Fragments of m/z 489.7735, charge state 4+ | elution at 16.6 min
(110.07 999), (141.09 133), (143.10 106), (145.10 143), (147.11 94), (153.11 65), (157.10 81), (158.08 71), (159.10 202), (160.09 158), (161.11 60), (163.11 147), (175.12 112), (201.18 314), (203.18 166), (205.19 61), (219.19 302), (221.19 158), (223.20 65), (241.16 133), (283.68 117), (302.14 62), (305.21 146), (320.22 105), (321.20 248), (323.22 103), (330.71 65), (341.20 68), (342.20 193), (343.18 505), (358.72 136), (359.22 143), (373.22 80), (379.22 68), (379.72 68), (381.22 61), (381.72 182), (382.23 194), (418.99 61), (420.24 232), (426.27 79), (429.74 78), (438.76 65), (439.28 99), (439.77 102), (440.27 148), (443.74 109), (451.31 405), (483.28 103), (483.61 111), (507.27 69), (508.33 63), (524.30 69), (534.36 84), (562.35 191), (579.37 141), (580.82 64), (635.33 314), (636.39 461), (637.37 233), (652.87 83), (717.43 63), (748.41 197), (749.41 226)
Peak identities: 451.31 -> y1; 508.33 -> y2; 579.37 -> y3; 636.39 -> y4; 420.24 -> b1; 635.33 -> b3; 748.41 -> b4; 562.35 -> y3-17; 652.87 -> y11-17^2+
Leading candidate: (+304.21)-DQSIIVSGESGAGK(+304.21) (99%)
PTMs: an iTRAQ 8-plex tag on the N-terminus and an iTRAQ 8-plex tag on K14; Theoretical neutral mass: 1955.0785 Da; Matched intensity: 21%; Protein match: Myosin Va (C7M84_021217, A0A3R7MSZ1); Protein positions: 153-166; Observed mass: 1955.065 Da; Order taken from the database: Q2-S3, I5-S10

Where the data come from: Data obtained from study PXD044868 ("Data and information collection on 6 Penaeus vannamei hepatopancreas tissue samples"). Material from Penaeus vannamei was analysed. Sample conditions: material: hepatopancreas; treatment: white spot syndrome virus infection; time: 12 h post infection. enzyme=trypsin. Which instrument? Q Exactive HF.